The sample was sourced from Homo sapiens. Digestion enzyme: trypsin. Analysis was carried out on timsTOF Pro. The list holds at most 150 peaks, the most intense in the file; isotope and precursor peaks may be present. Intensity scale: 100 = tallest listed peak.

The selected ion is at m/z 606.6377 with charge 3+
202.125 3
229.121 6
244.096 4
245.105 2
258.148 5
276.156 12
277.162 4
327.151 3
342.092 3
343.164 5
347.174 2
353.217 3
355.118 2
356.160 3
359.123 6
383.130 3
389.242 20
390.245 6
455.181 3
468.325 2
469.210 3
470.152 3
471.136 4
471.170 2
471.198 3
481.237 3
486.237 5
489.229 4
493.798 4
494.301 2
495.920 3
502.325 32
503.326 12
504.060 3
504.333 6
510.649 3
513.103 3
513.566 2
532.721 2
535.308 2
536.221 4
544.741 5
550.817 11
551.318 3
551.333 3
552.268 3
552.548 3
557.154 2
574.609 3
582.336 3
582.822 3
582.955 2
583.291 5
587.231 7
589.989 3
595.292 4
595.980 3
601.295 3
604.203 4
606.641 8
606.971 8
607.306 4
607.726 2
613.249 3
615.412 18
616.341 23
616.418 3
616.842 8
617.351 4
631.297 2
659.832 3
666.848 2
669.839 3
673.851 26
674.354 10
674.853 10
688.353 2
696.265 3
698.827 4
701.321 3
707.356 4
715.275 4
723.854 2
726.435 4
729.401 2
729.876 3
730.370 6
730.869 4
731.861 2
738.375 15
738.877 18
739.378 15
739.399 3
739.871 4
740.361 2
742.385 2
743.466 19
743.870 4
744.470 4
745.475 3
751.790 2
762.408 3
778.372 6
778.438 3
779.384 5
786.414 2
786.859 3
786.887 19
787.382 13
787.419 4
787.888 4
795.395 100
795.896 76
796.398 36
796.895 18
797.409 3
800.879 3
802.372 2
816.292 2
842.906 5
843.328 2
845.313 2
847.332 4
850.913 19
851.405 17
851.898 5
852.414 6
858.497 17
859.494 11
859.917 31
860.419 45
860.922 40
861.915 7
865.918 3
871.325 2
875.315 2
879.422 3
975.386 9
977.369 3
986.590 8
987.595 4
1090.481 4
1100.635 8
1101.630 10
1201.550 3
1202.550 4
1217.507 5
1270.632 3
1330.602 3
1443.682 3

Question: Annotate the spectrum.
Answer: 229.12 -> b2, 258.15 -> y2-H2O, 276.16 -> y2, 277.16 -> y2 isotope, 343.16 -> b3, 359.12 -> NED internal, 389.24 -> y3, 390.25 -> y3 isotope, 455.18 -> b4-NH3, 493.80 -> y8 2+, 494.30 -> y8 2+ isotope, 502.33 -> y4, 503.33 -> y4 isotope, 504.33 -> y4 2nd isotope, 550.82 -> y9 2+, 551.32 -> y9 2+ isotope, 587.23 -> b5, 606.64 -> prec 3+, 606.97 -> prec 3+ isotope, 607.31 -> prec 3+ 2nd isotope, 615.41 -> y5, 616.34 -> y10 2+, 616.42 -> y5 isotope, 616.84 -> y10 2+ isotope, 673.85 -> y11 2+, 674.35 -> y11 2+ isotope, 674.85 -> y11 2+ 2nd isotope, 726.44 -> y6-NH3, 738.38 -> y12 2+, 738.88 -> y12 2+ isotope, 739.38 -> y12 2+ 2nd isotope, 743.47 -> y6, 744.47 -> y6 isotope, 745.48 -> y6 2nd isotope, 786.89 -> y13-NH3 2+, 787.38 -> y13-NH3 2+ isotope, 787.89 -> y13-NH3 2+ 2nd isotope, 795.40 -> y13 2+, 795.90 -> y13 2+ isotope, 796.40 -> y13 2+ 2nd isotope, 796.90 -> y13 2+ 3rd isotope, 850.91 -> y14-H2O 2+, 858.50 -> y7, 859.49 -> y7 isotope, 859.92 -> y14 2+, 860.42 -> y14 2+ isotope, 860.92 -> y14 2+ 2nd isotope, 986.59 -> y8, 987.60 -> y8 isotope, 1100.64 -> y9, 1101.63 -> y9 isotope

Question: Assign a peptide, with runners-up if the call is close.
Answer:
  VENEDMNKDQILLEK	99%